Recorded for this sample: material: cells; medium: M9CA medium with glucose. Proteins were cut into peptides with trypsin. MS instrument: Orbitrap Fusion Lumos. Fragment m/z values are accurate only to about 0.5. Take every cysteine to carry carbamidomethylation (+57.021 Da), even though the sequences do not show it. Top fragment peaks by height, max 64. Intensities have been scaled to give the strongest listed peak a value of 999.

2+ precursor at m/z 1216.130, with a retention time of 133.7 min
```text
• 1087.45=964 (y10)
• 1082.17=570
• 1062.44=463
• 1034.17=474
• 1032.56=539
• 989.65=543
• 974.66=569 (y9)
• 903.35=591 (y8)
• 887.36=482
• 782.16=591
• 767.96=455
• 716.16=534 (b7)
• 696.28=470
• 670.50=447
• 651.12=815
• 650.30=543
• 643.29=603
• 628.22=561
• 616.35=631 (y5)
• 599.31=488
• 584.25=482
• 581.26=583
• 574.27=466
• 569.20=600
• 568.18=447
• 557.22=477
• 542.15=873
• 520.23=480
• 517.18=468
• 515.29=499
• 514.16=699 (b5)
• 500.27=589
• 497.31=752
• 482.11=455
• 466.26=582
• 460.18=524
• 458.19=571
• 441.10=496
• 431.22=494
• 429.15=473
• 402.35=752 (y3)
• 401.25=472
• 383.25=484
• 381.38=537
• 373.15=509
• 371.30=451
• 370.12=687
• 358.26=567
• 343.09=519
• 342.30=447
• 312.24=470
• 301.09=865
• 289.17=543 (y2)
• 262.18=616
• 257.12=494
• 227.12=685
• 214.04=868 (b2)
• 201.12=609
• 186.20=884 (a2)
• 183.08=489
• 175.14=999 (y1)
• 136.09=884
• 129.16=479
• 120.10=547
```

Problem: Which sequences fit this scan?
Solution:
#1 NVNADMATGEIEVLASSLTIINR (prob. 99%)

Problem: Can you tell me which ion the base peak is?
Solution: Assignment for m/z 175.14: y1, i.e. the last residue (R), charge 1+.

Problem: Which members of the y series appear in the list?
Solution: y1, y2, y3, y5, y8, y9 and y10.